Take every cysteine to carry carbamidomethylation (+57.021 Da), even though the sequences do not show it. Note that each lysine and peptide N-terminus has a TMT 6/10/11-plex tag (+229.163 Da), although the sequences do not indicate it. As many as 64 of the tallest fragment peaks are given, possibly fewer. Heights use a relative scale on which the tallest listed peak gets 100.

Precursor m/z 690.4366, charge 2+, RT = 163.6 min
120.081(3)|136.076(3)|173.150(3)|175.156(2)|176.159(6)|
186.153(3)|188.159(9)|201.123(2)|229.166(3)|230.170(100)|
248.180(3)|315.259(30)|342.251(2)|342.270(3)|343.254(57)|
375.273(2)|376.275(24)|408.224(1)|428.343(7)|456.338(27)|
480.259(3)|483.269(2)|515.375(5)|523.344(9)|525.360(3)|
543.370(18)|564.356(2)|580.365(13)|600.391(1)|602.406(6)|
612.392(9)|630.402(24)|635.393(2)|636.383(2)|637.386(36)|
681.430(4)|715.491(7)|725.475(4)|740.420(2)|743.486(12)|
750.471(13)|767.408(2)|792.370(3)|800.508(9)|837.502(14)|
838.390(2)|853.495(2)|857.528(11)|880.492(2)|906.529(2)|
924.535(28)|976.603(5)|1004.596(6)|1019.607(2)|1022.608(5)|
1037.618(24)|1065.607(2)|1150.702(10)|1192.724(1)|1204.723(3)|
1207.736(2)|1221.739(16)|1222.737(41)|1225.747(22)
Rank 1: LLSSLGGFK
Confidence: 99%
Modified residues: only the fixed ones
Chemical formula: C59[13C]8H112N12[15N]2O16
Precursor mass error: -0.2 ppm
Protein match: Stalled ribosome sensor GCN1 (GCN1, Q92616)
Precursor neutral mass: 1378.859 Da
Residues the ladder does not order: none
Fragment annotation:
230.17: whole tag
343.25: b1+
637.39: y4+
315.26: a1+
924.54: y7+
456.34: b2+
630.40: b4+
1037.62: y8+
376.28: y1+
543.37: b3+
837.50: y6+
580.37: y3+
750.47: y5+
743.49: b5+
857.53: b7+
612.39: b4-H2O+
800.51: b6+
523.34: y2+
428.34: a2+
715.49: a5+
602.41: a4+
1004.60: b8+
976.60: a8+
515.38: a3+
725.48: b5-H2O+
681.43: prec-H2O++
525.36: b3-H2O+
120.08: immonium F
906.53: y7-H2O+
201.12: int. LS
1019.61: y8-H2O+

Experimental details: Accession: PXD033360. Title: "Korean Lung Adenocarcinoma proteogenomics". organism=Homo sapiens. Recorded for this sample: material: lung tissue; clinical group: never-smoker lung adenocarcinoma without EGFR or ALK alteration; extract: tryptic peptides, high-pH reversed-phase fraction, global proteome; fraction: 10. Protease for the digest: trypsin. Fragmentation by HCD; spectra measured on Q Exactive.